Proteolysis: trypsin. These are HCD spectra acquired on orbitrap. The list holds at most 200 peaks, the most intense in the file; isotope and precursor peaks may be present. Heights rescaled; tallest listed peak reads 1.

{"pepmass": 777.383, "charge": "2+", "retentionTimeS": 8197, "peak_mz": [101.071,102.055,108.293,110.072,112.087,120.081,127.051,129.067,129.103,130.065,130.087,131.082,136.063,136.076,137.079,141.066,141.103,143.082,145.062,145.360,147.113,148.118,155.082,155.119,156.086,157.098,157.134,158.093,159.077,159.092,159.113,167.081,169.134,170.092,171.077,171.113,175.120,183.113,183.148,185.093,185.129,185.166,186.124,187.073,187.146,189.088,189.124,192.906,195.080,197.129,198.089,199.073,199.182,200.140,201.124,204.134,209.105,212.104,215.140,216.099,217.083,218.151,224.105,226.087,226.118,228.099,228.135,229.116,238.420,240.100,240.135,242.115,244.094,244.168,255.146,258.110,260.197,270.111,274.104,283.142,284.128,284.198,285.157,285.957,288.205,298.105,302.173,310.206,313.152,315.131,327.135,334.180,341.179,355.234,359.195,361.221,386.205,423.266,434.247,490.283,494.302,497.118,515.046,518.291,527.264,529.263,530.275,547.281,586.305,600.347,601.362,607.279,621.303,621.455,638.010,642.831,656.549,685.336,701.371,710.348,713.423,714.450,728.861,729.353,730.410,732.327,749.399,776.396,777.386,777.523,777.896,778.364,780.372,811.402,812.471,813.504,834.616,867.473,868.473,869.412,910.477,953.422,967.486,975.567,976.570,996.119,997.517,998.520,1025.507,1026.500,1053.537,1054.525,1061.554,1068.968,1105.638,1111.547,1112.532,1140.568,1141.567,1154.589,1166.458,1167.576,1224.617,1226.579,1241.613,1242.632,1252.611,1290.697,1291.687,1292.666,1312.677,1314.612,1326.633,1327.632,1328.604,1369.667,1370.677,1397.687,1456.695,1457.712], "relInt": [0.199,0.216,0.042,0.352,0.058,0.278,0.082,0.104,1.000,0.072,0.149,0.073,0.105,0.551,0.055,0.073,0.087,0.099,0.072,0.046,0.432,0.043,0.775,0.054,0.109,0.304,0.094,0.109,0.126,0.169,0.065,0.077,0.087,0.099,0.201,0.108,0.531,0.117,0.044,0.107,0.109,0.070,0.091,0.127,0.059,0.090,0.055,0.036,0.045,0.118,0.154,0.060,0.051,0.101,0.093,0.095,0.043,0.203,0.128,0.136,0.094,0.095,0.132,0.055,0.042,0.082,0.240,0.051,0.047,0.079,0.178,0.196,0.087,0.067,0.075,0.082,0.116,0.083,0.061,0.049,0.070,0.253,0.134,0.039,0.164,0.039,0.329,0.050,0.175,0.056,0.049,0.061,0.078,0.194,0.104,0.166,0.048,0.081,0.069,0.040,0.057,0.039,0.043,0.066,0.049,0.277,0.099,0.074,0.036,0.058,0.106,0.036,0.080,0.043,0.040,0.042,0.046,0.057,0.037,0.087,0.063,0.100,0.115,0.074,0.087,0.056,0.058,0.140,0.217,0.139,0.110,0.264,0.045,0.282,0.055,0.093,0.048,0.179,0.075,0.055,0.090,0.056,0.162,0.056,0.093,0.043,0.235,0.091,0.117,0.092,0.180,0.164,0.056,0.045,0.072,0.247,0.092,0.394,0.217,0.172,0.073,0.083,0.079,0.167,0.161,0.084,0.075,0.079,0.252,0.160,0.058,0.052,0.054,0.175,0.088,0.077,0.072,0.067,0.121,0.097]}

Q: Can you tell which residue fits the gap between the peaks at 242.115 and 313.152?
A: The step is 71.037; alanine (A) has residue mass 71.037 and matches it.

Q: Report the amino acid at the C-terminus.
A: Residue: arginine (R).

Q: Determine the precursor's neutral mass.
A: Multiplying (m/z − 1.00728) by 2 gives a neutral mass of 1552.751 Da.

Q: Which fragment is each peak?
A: 175.120 = y(1), 110.072 = Imm-H, 157.098 = a(2), 777.386 = parent^2, 102.055 = Imm-E, 242.115 = b(3), 1053.537 = y(9), 867.473 = y(7), 313.152 = b(4), 1154.589 = y(10), 288.205 = y(2), 1241.613 = y(11), 198.089 = internal SGA-18, 216.099 = internal SGA, 285.157 = a(4), 224.105 = b(3)-18, 1456.695 = y(14), 728.861 = y(14)^2, 158.093 = y(1)-17, 185.093 = b(2), 601.362 = y(5), 730.410 = y(6), 621.303 = y(11)^2, 1369.667 = y(13), 167.081 = b(2)-18, 868.473 = y(7) iso1, 1370.677 = y(13) iso1, 434.247 = y(7)^2, 1312.677 = y(12), 112.087 = Imm-R-17, 685.336 = y(13)^2, 527.264 = y(9)^2

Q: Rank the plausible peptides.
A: PSGASTGEHEALELR
ID confidence: secure
Alternatives: none

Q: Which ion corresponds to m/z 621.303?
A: m/z 621.303 is due to y(11)^2, that is, the last 11 residues (STGEHEALELR), charge 2+.